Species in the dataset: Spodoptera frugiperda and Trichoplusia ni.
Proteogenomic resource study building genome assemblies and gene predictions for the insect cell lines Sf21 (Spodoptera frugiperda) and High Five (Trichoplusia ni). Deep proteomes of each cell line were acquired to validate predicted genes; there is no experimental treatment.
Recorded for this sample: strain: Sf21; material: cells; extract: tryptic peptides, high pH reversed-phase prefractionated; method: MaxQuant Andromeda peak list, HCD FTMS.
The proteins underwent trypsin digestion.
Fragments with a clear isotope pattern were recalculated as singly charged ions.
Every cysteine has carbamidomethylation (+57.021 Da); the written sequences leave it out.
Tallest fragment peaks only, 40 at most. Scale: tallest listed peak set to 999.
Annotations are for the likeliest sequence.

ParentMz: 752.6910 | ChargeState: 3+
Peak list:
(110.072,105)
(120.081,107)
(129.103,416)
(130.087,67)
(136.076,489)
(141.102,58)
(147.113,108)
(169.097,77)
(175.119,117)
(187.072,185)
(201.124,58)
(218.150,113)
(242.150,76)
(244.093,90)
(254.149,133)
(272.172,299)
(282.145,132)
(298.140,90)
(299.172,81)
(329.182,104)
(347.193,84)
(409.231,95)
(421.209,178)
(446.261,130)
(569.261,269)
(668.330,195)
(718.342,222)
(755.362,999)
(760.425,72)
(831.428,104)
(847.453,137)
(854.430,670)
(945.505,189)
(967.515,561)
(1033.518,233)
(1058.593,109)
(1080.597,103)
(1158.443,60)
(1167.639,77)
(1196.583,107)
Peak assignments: 175.119 (y(1)); 272.172 (y(2)); 409.231 (y(3)); 569.261 (y(4)); 668.330 (y(5)); 755.362 (y(6)); 854.430 (y(7)); 967.515 (y(8)); 1080.597 (y(9)); 1167.639 (y(10)); 187.072 (b(2)); 282.145 (b(3)-18); 201.124 (int. SI); 242.150 (int. LQ); 244.093 (int. NE); 299.172 (int. GLQ); 110.072 (imm H)
Matches: {"EGLQNEESDSSILVSVCHPR": "99%"}
Formula: C92H150N28O36S | Intensity explained: 55% | Measured neutral mass: 2255.051 Da